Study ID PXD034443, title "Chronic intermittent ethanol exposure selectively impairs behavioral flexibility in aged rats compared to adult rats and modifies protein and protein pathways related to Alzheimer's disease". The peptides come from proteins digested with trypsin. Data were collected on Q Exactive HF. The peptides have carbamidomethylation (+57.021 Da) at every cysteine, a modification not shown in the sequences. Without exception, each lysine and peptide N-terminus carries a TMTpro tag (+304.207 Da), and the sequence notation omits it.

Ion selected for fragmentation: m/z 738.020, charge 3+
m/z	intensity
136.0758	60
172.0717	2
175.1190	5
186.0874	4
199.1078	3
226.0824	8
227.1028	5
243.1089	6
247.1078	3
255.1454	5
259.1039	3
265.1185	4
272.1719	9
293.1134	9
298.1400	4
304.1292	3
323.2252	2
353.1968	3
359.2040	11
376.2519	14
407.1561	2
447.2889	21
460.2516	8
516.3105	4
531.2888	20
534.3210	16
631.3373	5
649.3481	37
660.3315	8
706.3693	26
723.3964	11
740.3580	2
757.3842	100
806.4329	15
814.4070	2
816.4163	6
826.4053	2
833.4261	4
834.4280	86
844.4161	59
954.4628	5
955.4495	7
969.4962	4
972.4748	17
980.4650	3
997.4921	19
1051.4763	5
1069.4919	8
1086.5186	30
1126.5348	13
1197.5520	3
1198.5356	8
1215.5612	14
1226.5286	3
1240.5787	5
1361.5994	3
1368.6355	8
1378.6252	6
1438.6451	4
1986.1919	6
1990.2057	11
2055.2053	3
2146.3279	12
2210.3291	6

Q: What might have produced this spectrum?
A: AASDGQYENQSPEATSPR (99%)

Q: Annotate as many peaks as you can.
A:
175.1190 → y1
272.1719 → y2
359.2040 → y3
460.2516 → y4
531.2888 → y5
660.3315 → y6
757.3842 → y7
844.4161 → y8
972.4748 → y9
1086.5186 → y10
1215.5612 → y11
1378.6252 → y12
376.2519 → b1
447.2889 → b2
534.3210 → b3
649.3481 → b4
706.3693 → b5
834.4280 → b6
997.4921 → b7
1126.5348 → b8
1240.5787 → b9
1368.6355 → b10
255.1454 → y2-NH3
740.3580 → y7-NH3
826.4053 → y8-H2O
954.4628 → y9-H2O
955.4495 → y9-NH3
1069.4919 → y10-NH3
1197.5520 → y11-H2O
1198.5356 → y11-NH3
1361.5994 → y12-NH3
516.3105 → b3-H2O
631.3373 → b4-H2O
816.4163 → b6-H2O
980.4650 → b7-NH3
1438.6451 → b11-NH3
806.4329 → a6
969.4962 → a7
186.0874 → int(GQ)
199.1078 → int(PE-CO)
227.1028 → int(PE)
243.1089 → int(NQ)
265.1185 → int(YE-CO)
293.1134 → int(YE)
298.1400 → int(PEA)
407.1561 → int(YEN)
136.0758 → immonium Y